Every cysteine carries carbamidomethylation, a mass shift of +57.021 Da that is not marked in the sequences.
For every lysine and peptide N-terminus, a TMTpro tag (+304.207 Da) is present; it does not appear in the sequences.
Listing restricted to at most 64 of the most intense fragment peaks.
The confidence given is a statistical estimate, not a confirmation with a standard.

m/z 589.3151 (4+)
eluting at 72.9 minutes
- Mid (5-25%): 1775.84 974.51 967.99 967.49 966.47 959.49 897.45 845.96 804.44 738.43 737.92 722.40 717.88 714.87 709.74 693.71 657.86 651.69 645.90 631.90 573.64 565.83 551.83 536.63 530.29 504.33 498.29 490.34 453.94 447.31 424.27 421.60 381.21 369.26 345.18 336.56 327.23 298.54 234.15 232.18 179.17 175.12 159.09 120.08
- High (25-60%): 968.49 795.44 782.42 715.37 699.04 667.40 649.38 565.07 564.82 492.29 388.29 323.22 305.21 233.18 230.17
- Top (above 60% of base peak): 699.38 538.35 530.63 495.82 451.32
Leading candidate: KRNPWS[+79.9663]DDESK - confident
Intensity explained: 44% | Order not shown by the fragments: P4-W5
Fragment assignments:
m/z 159.09: imm(W)
m/z 298.54: b2+++
m/z 305.21: tag ion
m/z 336.56: b3+++
m/z 369.26: b1++
m/z 447.31: b2++
m/z 451.32: y1
m/z 495.82: b3-NH3++
m/z 504.33: b3++
m/z 538.35: y2
m/z 564.82: precursor-H3PO4++++
m/z 565.07: precursor-H3PO4++++ M+1
m/z 645.90: b5++
m/z 649.38: y3-H2O
m/z 667.40: y3
m/z 737.92: b7-H3PO4++
m/z 738.43: b7-H3PO4++ M+1
m/z 782.42: y4
m/z 795.44: b8-H3PO4++
m/z 897.45: y5
m/z 966.47: y6-H3PO4

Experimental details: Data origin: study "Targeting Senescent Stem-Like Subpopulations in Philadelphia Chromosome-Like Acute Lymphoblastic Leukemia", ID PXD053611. This sample is of Mus musculus origin. The study looks for mechanisms of therapeutic escape in CRLF2-rearranged Ph-like acute lymphoblastic leukemia patient-derived xenografts treated in vivo with the JAK inhibitor ruxolitinib. Leukemia cells harvested at five treatment timepoints from two xenograft models were combined in one TMT16 phosphoproteomics pool. The pool was fractionated, and each run is one fraction. The sample: run type: fraction series; material: leukemia cells from xenograft; health: CRLF2-rearranged Ph-like B-cell acute lymphoblastic leukemia; treatment: ruxolitinib in vivo; extract: TiO2 phosphopeptide enrichment; mixed channels: ruxolitinib 0, 3, 7, 28, 56 days in two xenograft models; fraction: 20. The proteins had been digested by trypsin. The mass spectrometer used was Q Exactive HF, with HCD as the fragmentation method.